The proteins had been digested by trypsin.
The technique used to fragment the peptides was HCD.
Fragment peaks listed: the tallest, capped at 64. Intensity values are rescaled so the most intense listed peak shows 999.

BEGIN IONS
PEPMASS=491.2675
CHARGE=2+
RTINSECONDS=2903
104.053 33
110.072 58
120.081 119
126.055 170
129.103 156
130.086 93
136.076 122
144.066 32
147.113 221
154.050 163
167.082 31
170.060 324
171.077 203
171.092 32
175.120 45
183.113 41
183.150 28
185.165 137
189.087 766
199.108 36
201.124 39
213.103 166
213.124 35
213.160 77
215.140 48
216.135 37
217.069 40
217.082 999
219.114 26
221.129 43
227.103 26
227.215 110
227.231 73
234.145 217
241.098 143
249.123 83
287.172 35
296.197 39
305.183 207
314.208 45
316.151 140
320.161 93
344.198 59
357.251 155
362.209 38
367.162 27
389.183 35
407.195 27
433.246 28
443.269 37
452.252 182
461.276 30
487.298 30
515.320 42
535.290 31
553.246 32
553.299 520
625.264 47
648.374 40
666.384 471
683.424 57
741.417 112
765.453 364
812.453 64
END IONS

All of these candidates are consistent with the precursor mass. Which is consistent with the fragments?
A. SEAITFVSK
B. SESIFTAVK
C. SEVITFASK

Which one? C, SEVITFASK.

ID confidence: 99%
Fragment ions:
217.082	b2+
189.087	a2+
553.299	y5+
666.384	y6+
765.453	y7+
147.113	y1+
234.145	y2+
305.183	y3+
452.252	y4+
129.103	y1-H2O+
316.151	b3+
185.165	int VI-CO
120.081	immonium F
320.161	int TFA
130.086	y1-NH3+
249.123	int TF
213.160	int VI
344.198	int ITF-H2O
215.140	int IT
314.208	int VIT
221.129	int TF-CO
648.374	y6-H2O+
296.197	int VIT-H2O
362.209	int ITF
216.135	y2-H2O+
287.172	y3-H2O+
535.290	y5-H2O+
461.276	int VITF
433.246	int ITFA
407.195	int TFAS
219.114	int FA